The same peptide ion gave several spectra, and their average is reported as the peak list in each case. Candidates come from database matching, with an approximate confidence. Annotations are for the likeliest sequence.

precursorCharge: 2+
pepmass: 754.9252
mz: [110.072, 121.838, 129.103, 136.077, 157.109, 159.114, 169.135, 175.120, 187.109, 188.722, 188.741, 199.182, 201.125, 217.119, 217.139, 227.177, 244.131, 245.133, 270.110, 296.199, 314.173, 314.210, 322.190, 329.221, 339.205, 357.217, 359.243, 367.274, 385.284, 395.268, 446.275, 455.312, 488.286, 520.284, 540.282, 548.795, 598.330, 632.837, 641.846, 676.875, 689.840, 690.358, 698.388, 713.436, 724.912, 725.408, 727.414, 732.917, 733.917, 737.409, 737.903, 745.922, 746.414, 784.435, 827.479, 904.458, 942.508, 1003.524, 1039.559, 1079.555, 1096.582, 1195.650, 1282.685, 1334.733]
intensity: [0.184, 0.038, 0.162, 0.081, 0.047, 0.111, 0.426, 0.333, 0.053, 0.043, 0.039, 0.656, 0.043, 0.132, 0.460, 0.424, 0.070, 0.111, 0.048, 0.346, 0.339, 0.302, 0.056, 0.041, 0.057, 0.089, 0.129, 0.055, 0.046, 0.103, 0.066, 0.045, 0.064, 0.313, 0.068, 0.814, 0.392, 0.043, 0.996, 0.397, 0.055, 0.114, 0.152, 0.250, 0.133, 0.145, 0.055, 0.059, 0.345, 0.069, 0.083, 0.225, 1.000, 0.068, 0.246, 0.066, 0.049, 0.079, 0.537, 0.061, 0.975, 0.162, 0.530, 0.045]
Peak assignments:
- y1 +R, 175.120
- y3 +AI, 359.243
- y4 +E, 488.286
- y6 +PK, 713.436
- y7 +N, 827.479
- y8 +D, 942.508
- y9 +P, 1039.559
- y9(2+), 520.284
- y10 +G, 1096.582
- y10(2+), 548.795
- y11 +V, 1195.650
- y11(2+), 598.330
- y12 +S, 1282.685
- y12(2+), 641.846
- y13(2+) +I, 698.388
- b2 +LI, 227.177
- b3 +S, 314.210
- b13, 1334.733
- y1-H2O, 157.109
- y10-NH3, 1079.555
- y10-NH3(2+), 540.282
- y12-H2O(2+), 632.837
- b3-H2O, 296.199
- b4-H2O, 395.268
- a2, 199.182
- p-H2O(2+), 745.922
- p-NH3(2+), 746.414
- SV-CO internal, 159.114
- SV internal, 187.109
- IS internal, 201.125
- SVG internal, 244.131
- GPD internal, 270.110
- EAI internal, 314.173
- ISVG internal, 357.217
Ranked matches:
1) LISVGPDNPKEAIR (99%)
Modifications: none
Molecular formula: C66H113N19O21
Calculated mass: 1507.8358 Da
Share of listed intensity explained: 73%
Backbone bonds with an ion: 11 of 13
From protein: Periplasmic beta-glucosidase (bglX, P33363)
Organism: Escherichia coli

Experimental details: Organism(s): Escherichia coli. Peptide fragmentation: HCD.